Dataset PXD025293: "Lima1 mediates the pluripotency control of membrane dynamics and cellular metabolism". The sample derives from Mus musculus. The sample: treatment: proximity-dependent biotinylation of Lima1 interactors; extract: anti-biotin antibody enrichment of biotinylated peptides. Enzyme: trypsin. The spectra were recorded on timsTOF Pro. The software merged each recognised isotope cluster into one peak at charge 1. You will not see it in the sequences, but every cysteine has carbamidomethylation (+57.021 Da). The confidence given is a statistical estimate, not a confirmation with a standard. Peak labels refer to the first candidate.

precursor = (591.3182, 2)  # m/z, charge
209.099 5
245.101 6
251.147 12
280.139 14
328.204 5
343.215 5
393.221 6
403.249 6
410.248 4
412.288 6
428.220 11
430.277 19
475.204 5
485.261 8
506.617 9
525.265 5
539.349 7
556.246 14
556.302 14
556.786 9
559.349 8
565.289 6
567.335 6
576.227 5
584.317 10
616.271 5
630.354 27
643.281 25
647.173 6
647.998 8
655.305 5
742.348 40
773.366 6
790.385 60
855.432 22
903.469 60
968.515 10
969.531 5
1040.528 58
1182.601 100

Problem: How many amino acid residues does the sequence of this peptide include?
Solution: The peptide is 11 residues long.

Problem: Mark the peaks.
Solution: 428.220 y7++, 539.349 b6, 556.246 y4, 643.281 y5, 742.348 y6, 855.432 y7, 968.515 y8

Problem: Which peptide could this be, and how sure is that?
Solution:
- GGVILVSHDER (99%)

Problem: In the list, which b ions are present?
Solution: b6.